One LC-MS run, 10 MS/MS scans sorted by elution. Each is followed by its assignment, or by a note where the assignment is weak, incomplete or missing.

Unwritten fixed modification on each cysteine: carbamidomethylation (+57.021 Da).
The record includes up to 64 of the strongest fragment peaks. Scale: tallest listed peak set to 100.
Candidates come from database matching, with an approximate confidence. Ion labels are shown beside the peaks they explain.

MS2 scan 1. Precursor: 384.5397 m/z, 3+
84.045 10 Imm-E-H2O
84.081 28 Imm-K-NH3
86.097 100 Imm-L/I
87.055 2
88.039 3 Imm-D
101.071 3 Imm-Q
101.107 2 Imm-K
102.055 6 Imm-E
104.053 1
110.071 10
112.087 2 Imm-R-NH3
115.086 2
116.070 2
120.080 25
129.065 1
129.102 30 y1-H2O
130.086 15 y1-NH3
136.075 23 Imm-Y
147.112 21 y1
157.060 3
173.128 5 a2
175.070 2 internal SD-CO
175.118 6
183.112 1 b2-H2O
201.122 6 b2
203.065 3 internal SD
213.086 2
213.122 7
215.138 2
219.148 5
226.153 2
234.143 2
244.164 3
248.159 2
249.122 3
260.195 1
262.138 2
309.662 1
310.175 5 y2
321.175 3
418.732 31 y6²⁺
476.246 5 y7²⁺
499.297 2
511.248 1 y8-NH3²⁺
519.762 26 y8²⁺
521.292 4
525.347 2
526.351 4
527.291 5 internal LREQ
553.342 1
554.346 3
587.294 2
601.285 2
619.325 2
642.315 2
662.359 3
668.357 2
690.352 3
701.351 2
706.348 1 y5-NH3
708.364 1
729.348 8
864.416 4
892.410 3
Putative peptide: LSDLREQYK (prob. 99%)
Formula: C50H82N14O17
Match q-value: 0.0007
Order not shown by the fragments: L4-Q7

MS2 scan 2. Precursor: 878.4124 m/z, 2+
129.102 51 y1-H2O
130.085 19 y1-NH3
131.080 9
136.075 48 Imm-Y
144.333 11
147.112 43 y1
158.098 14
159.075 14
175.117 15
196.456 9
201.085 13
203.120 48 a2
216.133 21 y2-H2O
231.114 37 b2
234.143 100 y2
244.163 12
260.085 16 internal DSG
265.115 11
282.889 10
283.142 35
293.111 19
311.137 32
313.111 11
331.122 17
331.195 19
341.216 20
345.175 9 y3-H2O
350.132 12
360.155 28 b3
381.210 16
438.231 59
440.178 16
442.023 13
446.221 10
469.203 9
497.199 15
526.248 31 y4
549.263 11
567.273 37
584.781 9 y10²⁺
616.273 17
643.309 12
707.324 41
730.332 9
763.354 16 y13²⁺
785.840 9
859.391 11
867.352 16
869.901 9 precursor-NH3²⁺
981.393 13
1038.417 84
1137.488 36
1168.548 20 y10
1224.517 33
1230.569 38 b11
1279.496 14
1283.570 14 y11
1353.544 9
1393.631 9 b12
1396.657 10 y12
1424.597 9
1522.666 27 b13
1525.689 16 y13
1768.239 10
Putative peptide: MVELDSGRQVDYESK (prob. 99%)
Formula: C73H118N20O28S
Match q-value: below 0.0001
Order not shown by the fragments: M1-V2, S6-D11
Probably co-isolated: ASGDAESVGNCPFCQR, charge 2, m/z 877.86; its peaks: 159.075 b2, 175.117 y1, 331.122 b4, 707.324 y5, 867.352 y6, 981.393 y7, 1038.417 y8, 1137.488 y9, 1224.517 y10, 1424.597 y12

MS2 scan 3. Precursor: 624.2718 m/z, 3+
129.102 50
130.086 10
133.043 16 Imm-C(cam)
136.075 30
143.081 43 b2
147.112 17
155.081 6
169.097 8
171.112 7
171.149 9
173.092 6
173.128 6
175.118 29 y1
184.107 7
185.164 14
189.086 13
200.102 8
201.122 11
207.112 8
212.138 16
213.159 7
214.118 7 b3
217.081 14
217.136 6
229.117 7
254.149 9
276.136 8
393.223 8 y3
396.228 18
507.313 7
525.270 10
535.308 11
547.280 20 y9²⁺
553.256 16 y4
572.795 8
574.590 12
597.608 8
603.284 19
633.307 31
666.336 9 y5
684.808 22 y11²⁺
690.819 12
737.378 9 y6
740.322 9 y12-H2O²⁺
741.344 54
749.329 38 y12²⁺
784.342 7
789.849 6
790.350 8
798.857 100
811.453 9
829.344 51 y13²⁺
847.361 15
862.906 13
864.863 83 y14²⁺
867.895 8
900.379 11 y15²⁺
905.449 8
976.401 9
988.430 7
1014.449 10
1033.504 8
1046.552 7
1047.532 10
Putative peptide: AAACECDREAALCFAR (prob. 99%)
Formula: C74H119N25O26S3
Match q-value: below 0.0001
Order not shown by the fragments: C6-D7, R8-A10, F14-A15

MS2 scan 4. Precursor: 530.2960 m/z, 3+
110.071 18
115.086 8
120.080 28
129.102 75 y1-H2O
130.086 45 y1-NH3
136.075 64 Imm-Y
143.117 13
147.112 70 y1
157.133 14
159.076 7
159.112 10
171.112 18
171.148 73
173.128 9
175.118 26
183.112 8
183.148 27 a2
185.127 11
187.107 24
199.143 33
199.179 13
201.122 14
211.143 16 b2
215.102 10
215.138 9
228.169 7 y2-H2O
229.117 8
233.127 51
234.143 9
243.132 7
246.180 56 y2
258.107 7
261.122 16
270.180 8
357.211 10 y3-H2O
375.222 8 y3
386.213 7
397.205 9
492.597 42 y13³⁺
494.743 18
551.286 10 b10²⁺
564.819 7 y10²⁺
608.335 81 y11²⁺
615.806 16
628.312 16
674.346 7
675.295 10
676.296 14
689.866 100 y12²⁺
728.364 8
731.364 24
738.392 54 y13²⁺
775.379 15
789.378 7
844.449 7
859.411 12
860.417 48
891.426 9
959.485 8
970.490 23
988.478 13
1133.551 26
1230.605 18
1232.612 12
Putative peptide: LPYSAVRGEQIEVK (prob. 70%); alternatively LPYSAVRGEQLEVK (prob. 30%)

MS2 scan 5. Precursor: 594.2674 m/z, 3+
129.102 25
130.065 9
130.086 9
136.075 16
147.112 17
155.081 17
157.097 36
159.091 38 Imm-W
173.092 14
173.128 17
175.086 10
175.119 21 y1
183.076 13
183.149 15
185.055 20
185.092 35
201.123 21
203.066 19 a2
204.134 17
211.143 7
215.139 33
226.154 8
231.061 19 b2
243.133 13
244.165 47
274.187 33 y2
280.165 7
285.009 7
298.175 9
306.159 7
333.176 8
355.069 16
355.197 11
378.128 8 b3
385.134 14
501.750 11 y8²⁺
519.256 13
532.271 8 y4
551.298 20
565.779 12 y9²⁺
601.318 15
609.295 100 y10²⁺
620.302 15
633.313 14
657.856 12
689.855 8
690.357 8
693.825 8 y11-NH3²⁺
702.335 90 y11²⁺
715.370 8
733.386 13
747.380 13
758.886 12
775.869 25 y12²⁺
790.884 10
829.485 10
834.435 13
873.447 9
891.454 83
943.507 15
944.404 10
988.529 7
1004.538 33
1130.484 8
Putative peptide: DDFWSQAQRDEEVR (prob. 99%)
Formula: C75H109N23O28
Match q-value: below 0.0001
Order not shown by the fragments: A7-D10
Probably co-isolated: SPIGTLTWEGK, charge 2, m/z 594.82; its peaks: 147.112 y1, 185.092 b2, 204.134 y2, 298.175 b3, 333.176 y3, 355.197 b4, 519.256 y4, 620.302 y5, 733.386 y6, 834.435 y7, 891.454 y8, 1004.538 y9

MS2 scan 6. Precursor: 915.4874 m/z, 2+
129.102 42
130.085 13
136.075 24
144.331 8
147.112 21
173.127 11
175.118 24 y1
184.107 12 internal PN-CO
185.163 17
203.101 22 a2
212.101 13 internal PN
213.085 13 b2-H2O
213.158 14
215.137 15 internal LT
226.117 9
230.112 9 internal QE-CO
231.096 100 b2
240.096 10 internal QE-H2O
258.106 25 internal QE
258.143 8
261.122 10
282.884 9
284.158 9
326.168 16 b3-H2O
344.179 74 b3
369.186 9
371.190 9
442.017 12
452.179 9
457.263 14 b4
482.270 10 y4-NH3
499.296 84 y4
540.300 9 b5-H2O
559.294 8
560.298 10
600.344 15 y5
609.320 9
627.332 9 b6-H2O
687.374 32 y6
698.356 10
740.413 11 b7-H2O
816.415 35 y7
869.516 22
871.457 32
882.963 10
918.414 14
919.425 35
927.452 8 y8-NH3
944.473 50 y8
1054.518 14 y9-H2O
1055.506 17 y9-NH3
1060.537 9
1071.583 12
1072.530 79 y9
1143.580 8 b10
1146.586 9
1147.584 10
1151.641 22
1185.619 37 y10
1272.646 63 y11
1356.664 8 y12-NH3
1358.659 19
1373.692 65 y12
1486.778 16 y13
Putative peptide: TELLTSIQQESTPNIR (prob. 99%)
Formula: C77H132N22O29
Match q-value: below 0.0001
Order not shown by the fragments: T1-E2, P13-I15

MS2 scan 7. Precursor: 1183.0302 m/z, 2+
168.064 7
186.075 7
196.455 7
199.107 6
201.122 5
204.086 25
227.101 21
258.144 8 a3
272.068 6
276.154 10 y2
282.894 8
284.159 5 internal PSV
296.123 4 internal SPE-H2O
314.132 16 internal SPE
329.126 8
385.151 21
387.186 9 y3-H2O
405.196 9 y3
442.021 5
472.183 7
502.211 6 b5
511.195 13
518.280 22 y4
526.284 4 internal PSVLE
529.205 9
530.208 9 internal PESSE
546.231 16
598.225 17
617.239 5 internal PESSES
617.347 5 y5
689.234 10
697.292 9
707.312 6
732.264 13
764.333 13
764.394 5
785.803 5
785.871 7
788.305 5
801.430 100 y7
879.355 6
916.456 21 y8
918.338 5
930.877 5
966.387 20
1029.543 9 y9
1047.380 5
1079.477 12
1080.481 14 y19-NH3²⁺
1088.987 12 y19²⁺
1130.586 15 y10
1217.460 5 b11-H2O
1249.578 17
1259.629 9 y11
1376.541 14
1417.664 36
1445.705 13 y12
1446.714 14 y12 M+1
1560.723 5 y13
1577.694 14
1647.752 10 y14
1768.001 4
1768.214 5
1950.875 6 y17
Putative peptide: TSPESSESDWETLDPSVLEEK (prob. 99%)
Formula: C100H153N23O43
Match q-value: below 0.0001
Order not shown by the fragments: T1-S2, P3-E4, S6-E7, P15-S16, E20-K21

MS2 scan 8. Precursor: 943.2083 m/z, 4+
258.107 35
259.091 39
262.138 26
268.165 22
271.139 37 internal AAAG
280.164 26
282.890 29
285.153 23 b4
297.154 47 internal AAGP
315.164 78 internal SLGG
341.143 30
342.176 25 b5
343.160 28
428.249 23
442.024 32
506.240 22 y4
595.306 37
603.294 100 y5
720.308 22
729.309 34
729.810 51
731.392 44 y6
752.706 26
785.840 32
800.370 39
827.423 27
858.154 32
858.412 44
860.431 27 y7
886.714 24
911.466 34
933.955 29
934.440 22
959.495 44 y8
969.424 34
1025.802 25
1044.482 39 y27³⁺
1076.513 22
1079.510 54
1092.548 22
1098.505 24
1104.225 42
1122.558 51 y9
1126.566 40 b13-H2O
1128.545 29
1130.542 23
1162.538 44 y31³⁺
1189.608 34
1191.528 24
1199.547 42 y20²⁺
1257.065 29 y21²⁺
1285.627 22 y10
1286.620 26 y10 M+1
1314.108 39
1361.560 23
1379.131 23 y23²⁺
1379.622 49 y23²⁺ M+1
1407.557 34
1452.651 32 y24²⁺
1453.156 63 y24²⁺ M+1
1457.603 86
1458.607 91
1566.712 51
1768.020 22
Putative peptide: AAAAGPSLGGLFMIDTRPGEEADEQYYVEKPTEEK (prob. 90%)
Formula: C165H253N41O58S
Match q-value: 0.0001
Order not shown by the fragments: P6-L8, G9-L11, M13-I14, T16-Q25, T32-K35

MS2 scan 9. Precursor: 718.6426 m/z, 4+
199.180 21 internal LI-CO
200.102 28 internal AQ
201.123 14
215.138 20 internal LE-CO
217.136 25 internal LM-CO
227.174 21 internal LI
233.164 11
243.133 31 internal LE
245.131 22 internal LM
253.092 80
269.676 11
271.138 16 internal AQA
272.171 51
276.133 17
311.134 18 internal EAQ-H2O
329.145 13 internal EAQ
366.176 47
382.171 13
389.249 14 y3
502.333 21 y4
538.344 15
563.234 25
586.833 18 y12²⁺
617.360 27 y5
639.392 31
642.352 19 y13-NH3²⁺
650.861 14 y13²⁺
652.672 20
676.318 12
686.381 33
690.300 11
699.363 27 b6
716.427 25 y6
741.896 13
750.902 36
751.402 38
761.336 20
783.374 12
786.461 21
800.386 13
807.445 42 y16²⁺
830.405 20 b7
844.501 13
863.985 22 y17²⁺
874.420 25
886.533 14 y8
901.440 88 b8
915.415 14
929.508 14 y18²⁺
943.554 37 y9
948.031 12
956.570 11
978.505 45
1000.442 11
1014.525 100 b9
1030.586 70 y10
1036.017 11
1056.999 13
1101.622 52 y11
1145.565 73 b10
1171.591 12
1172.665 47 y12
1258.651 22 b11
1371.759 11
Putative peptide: KLIDNDMALMLLEAQAASGGIVDLNKK (prob. 90%)
Formula: C124H215N33O40S2
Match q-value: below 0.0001
Order not shown by the fragments: K1-D6, L12-A14, G20-I21, N25-K27

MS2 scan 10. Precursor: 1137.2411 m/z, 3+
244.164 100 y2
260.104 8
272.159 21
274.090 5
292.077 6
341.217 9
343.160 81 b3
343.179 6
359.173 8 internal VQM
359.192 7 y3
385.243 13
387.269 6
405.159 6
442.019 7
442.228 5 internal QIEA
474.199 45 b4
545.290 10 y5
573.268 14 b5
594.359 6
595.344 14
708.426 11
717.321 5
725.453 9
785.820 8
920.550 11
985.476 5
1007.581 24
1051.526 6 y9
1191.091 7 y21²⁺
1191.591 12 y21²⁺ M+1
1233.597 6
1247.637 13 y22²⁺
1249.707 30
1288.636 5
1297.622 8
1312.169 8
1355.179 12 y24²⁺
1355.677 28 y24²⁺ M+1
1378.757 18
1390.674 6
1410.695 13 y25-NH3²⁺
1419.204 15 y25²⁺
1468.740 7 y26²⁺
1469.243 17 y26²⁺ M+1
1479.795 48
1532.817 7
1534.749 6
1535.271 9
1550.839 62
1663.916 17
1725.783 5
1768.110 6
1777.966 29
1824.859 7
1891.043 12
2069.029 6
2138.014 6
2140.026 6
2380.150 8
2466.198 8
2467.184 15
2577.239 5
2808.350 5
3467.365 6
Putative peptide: DVQMVQSQIEAIVTDLVSRMDYTEISVDPK (prob. 90%)
Formula: C146H241N37O52S2
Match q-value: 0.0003
Order not shown by the fragments: D1-Q3, S7-Q8, E10-D21, Y22-I25, S26-V27, P29-K30
Probably co-isolated: TGIILNLATELESGLYTVVLR, charge 2, m/z 1138.15; its peaks: 272.159 b3, 385.243 b4, 387.269 y3, 725.453 b7, 920.550 y8, 1007.581 y9, 1249.707 y11, 1378.757 y12, 1479.795 y13, 1550.839 y14, 1663.916 y15, 1777.966 y16, 1891.043 y17

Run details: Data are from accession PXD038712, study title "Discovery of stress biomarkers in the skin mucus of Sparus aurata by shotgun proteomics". The sample derives from Sparus aurata. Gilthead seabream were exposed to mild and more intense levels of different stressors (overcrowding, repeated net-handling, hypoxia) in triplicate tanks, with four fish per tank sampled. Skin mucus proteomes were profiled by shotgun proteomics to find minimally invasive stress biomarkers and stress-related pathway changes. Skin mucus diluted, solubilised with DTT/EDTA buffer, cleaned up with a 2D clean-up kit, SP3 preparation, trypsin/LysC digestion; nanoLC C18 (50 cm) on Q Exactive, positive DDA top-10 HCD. Conditions of this sample: material: skin mucus; treatment: hypoxia. Peptides were generated by digestion with trypsin. The data come from Q Exactive.